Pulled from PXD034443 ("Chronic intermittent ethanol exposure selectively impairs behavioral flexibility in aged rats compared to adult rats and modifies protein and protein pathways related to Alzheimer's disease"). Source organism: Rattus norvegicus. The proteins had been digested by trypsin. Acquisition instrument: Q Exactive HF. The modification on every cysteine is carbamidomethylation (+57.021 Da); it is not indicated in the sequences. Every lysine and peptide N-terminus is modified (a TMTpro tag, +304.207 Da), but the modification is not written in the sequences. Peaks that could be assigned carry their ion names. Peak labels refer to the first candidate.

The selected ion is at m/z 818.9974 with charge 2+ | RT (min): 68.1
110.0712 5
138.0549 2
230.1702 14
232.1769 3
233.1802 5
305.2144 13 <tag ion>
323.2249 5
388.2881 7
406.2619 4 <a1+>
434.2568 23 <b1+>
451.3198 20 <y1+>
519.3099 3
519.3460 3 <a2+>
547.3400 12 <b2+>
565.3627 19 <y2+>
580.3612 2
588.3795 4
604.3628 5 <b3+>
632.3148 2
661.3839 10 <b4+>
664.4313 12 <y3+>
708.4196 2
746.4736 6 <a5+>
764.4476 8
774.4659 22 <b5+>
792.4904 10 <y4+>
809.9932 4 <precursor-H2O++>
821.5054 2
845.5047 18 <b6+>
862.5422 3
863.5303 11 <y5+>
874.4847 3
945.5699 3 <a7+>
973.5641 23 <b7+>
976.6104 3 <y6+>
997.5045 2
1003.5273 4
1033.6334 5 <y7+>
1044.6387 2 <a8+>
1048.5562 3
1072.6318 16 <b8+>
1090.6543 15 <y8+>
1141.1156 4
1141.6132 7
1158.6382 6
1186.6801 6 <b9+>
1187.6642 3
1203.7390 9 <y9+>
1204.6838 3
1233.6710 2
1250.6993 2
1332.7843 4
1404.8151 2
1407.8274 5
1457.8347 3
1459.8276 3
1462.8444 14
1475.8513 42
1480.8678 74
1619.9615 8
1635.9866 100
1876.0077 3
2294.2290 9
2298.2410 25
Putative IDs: {"EIGGLAQVNK": 0.99}
Modifications: only the fixed ones
Theoretical neutral mass: 1635.9805 Da
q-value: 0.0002
Neutral mass: 1635.980 Da
Residues whose order the peaks leave open: none